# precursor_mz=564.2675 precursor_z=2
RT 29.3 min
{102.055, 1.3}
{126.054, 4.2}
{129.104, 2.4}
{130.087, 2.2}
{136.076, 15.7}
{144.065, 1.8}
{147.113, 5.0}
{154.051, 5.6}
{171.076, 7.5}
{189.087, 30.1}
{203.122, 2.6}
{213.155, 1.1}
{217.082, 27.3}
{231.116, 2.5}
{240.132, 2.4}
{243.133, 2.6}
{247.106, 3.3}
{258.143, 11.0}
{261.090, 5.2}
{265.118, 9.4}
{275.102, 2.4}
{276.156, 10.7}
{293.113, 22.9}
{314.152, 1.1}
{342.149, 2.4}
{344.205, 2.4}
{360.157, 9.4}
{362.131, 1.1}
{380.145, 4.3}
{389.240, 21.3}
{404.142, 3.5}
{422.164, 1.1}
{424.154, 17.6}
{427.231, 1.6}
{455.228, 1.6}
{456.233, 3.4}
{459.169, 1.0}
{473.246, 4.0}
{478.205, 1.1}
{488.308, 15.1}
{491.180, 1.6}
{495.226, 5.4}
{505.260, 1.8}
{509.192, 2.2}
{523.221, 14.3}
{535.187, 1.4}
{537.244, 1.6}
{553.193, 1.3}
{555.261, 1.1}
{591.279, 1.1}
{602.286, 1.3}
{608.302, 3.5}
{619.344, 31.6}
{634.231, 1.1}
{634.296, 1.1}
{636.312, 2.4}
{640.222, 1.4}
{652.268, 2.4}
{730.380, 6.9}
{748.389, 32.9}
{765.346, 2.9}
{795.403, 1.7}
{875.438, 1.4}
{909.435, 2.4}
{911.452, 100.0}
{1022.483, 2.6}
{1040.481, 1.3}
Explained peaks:
| m/z | ion |
|---|---|
| 102.055 | immonium E |
| 130.087 | y1-NH3+ |
| 136.076 | immonium Y |
| 147.113 | y1+ |
| 189.087 | a2+ |
| 203.122 | internal MV-CO |
| 217.082 | b2+ |
| 231.116 | internal MV |
| 243.133 | internal IE |
| 258.143 | y2-H2O+ |
| 261.090 | internal EM |
| 265.118 | internal EY-CO |
| 275.102 | internal EY-H2O |
| 276.156 | y2+ |
| 293.113 | internal EY |
| 342.149 | internal EMV-H2O |
| 360.157 | internal EMV |
| 362.131 | b3-H2O+ |
| 380.145 | b3+ |
| 389.240 | y3+ |
| 424.154 | internal YEM |
| 456.233 | y7++ |
| 473.246 | internal EMVI |
| 488.308 | y4+ |
| 491.180 | b4-H2O+ |
| 509.192 | b4+ |
| 523.221 | internal YEMV |
| 553.193 | internal EYEM |
| 555.261 | prec-H2O++ |
| 619.344 | y5+ |
| 640.222 | b5+ |
| 730.380 | y6-H2O+ |
| 748.389 | y6+ |
| 911.452 | y7+ |
| 1022.483 | y8-H2O+ |
| 1040.481 | y8+ |
First choice: SEYEMVIEK
Est. probability: 0.99
Modified residues: none
Formula: C49H78N10O18S
Calculated mass: 1126.5216 Da
Cleavages seen: 8 of 8
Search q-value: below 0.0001
Residues whose order the peaks leave open: none

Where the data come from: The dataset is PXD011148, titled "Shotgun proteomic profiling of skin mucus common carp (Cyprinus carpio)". The sample is from Cyprinus carpio. Experimental condition: material: skin mucus; treatment: Ichthyophthirius multifiliis exposure by cohabitation; time: 1 day post-exposure; group: exposed 1 day. Peptides were generated by digestion with trypsin. Which instrument? TripleTOF 5600.